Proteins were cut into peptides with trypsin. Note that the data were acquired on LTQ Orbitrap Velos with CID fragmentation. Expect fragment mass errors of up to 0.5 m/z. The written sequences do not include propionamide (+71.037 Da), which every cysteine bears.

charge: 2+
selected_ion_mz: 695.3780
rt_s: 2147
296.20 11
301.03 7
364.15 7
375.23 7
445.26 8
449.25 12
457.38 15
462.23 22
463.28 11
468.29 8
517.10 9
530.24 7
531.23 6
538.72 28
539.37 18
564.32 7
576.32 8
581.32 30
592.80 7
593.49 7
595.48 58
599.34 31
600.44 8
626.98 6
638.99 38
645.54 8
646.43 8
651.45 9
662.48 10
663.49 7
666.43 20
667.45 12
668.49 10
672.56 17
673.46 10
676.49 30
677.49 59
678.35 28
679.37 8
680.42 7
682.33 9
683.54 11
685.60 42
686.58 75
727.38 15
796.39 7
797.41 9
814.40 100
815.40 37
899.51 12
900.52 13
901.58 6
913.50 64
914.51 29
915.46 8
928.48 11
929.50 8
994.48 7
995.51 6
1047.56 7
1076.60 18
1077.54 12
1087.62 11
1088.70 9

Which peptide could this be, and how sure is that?
LSLYVSQHSLSR [firm, 99%]

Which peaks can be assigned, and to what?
[(296.20, "b3-H2O+"), (364.15, "y6++"), (375.23, "y3+"), (445.26, "y4-NH3+"), (449.25, "a4+"), (457.38, "y8++"), (462.23, "y4+"), (538.72, "y9++"), (576.32, "b5+"), (581.32, "y5-H2O+"), (595.48, "y10++"), (599.34, "y5+"), (600.44, "y5+ M+1"), (638.99, "y11++"), (686.58, "parent-H2O++"), (727.38, "y6+"), (796.39, "y7-H2O+"), (797.41, "y7-NH3+"), (814.40, "y7+"), (815.40, "y7+ M+1"), (900.52, "a8+"), (913.50, "y8+"), (914.51, "y8+ M+1"), (928.48, "b8+"), (929.50, "b8+ M+1"), (1076.60, "y9+"), (1077.54, "y9+ M+1")]

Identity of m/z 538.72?
m/z 538.72 is identified as y9++, representing the last 9 residues (YVSQHSLSR), charge 2+.

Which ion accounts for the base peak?
Identity of m/z 814.40: y7+ - the last 7 residues (SQHSLSR), charge 1+.